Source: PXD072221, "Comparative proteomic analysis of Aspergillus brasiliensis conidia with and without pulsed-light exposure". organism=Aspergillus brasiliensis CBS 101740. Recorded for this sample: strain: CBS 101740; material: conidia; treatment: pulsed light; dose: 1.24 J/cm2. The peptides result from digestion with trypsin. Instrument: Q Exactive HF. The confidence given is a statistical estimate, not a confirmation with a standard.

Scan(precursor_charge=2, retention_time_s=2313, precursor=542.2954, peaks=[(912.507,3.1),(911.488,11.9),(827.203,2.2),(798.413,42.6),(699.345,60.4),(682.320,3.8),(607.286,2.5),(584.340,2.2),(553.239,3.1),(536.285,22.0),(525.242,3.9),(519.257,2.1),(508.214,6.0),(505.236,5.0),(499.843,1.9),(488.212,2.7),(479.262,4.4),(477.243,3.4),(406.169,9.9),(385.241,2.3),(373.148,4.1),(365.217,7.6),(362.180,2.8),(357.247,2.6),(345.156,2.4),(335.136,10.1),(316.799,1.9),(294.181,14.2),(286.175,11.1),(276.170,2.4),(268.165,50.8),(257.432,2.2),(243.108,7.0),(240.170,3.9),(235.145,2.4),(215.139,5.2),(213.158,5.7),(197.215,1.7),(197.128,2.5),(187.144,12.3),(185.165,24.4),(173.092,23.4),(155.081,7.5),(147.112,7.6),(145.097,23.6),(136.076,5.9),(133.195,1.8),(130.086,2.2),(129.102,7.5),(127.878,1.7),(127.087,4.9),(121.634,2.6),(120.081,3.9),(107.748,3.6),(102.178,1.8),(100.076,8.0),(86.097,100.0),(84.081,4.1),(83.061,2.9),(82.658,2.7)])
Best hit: ATIVYGNAFK - confident, 99%
Modifications: none
Molecular formula: C51H78N12O14
Precursor mass error: +0.2 ppm
Explained intensity: 85%
Species: Aspergillus brasiliensis
Order not fixed by the main ion series: A1-T2
Assigned peaks: 86.097 is imm(L/I), 699.345 is y6, 268.165 is b3-H2O, 798.413 is y7, 185.165 is int. IV-CO, 145.097 is a2, 173.092 is b2, 536.285 is y5, 294.181 is y2, 187.144 is int. TI-CO, 911.488 is y8, 286.175 is b3, 335.136 is int. YGN, 406.169 is int. YGNA, 365.217 is y3, 147.112 is y1, 129.102 is y1-H2O, 155.081 is b2-H2O, 243.108 is int. GNA, 136.076 is imm(Y), 213.158 is int. IV, 215.139 is int. TI, 479.262 is y4, 84.081 is imm(K-NH3), 120.081 is imm(F), 682.320 is y6-NH3, 357.247 is a4, 197.128 is int. TI-H2O, 276.170 is y2-H2O, 385.241 is b4, 130.086 is y1-NH3, 519.257 is y5-NH3